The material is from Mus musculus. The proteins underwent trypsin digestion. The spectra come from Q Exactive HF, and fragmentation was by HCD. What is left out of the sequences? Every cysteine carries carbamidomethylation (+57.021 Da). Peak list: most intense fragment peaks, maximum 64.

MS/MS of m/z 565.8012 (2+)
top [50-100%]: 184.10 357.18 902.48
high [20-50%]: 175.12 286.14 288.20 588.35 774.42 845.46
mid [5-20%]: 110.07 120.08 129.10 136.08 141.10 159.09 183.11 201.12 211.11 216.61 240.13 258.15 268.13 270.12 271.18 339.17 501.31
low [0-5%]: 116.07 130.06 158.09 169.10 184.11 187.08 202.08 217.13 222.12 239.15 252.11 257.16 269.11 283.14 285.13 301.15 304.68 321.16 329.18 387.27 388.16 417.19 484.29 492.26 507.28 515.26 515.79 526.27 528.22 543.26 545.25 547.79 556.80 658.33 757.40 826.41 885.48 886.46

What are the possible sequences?
- K(succ)GAWSNVLR	0.90

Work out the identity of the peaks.
y1	175.12
y2	288.20
y3	387.27
y4	501.31
y5	588.35
y6	774.42
y7	845.46
y8	902.48
b2	286.14
b3	357.18
b4	543.26
y1-NH3	158.09
y2-NH3	271.18
y4-NH3	484.29
y6-NH3	757.40
b2-H2O	268.13
b2-NH3	269.11
b3-H2O	339.17
a1	201.12
a2	258.15
a3	329.18
a4	515.26
p-H2O++	556.80
int. SN	202.08
int. SNV-H2O	283.14
int. SNV	301.15
int. WSN	388.16
imm W	159.09

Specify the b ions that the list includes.
b2, b3 and b4.

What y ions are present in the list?
y1, y2, y3, y4, y5, y6, y7 and y8.

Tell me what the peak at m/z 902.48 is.
The signal at m/z 902.48 corresponds to y8, namely the last 8 residues (GAWSNVLR), charge 1+.